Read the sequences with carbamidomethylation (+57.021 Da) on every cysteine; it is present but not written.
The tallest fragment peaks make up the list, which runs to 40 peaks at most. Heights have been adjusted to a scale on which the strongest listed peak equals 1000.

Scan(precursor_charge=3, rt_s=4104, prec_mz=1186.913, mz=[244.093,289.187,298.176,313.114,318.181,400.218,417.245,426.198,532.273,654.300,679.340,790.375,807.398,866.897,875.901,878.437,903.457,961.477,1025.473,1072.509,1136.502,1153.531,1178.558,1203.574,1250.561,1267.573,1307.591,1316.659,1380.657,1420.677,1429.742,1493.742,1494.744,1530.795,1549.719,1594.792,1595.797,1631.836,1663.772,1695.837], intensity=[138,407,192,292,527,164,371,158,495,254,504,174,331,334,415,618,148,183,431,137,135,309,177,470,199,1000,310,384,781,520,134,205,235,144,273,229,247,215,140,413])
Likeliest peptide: GLFLNDKDM(ox)QEIENSITTLLNQM(ox)AQFDQAAK (99%)
Modifications: oxidation on M9 and oxidation on M23
Formula: C152H244N40O54S2
Theoretical neutral mass: 3557.7018 Da
Share of listed intensity explained: 92%
Cleavages seen: 21 of 30
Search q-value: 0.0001
Source protein: PpiC-type peptidyl-prolyl cis-trans isomerase (Cthe_2633, A3DIQ3)
Position in protein: 115-145
Labelled peaks: int EN at 244.093; y3 at 289.187; b3 at 318.181; y4-NH3 at 400.218; y4 at 417.245; y5 at 532.273; b11²⁺ at 654.300; y6 at 679.340; y7-NH3 at 790.375; y7 at 807.398; b15-H2O²⁺ at 866.897; b15²⁺ at 875.901; y8 at 878.437; b8 at 903.457; y9-CH4SO at 961.477; y9 at 1025.473; y10-NH3 at 1136.502; y10 at 1153.531; b10 at 1178.558; y11-CH4SO at 1203.574; y11 at 1267.573; b11 at 1307.591; y12-CH4SO at 1316.659; y12 at 1380.657; b12 at 1420.677; y13-CH4SO at 1429.742; y13 at 1493.742; y13 isotope at 1494.744; y14-CH4SO at 1530.795; b13 at 1549.719; y14 at 1594.792; y14 isotope at 1595.797; y15-CH4SO at 1631.836; b14 at 1663.772; y15 at 1695.837

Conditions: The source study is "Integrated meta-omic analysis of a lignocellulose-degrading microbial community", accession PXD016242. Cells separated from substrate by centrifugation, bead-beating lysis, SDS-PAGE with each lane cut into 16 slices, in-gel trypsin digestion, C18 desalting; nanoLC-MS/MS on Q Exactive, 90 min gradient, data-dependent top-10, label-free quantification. The sample: organism: SEM1b microbial consortium (Ruminiclostridium thermocellum, Coprothermobacter proteolyticus, Methanothermobacter thermautotrophicus and others); material: cells from culture; medium: spruce cellulose medium; time: 23 h. The protease here was trypsin. Fragmentation: HCD; instrument: Q Exactive.